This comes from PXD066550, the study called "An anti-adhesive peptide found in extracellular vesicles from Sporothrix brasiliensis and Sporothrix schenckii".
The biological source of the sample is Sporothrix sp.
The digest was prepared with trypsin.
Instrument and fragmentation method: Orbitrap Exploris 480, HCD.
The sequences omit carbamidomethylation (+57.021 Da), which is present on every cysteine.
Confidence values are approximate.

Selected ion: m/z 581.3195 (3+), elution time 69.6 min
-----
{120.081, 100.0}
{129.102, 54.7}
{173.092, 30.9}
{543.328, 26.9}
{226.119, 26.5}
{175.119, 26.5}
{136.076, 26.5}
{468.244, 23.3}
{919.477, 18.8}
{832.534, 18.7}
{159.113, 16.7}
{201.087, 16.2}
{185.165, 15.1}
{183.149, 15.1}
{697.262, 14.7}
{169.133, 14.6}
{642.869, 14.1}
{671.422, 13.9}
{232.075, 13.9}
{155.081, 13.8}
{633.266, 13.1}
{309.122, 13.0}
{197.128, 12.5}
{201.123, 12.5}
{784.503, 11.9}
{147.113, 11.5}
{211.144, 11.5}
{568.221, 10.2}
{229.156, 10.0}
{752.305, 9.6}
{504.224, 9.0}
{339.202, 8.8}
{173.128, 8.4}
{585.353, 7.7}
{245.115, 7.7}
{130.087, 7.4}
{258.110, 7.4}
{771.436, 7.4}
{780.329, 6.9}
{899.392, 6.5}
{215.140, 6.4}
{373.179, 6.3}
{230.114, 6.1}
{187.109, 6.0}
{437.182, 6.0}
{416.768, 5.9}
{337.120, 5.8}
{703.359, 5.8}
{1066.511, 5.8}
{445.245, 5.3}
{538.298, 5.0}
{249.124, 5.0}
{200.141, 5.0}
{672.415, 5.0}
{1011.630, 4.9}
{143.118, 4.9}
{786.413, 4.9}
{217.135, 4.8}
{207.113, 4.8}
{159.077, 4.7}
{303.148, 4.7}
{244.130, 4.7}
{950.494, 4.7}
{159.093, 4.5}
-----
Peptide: AEGSIDASNLLKPALSR (secure)
Modifications: none | Calculated mass: 1740.9370 Da | Explained intensity: 21% | Bonds covered: 9 of 16 | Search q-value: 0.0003 | Precursor neutral mass: 1740.937 Da
Assignments:
mz,ion
175.119,y1+
543.328,y5+
671.422,y6+
784.503,y7+
1011.630,y9+
585.353,y11++
642.869,y12++
771.436,y15++
201.087,b2+
258.110,b3+
173.092,a2+
230.114,a3+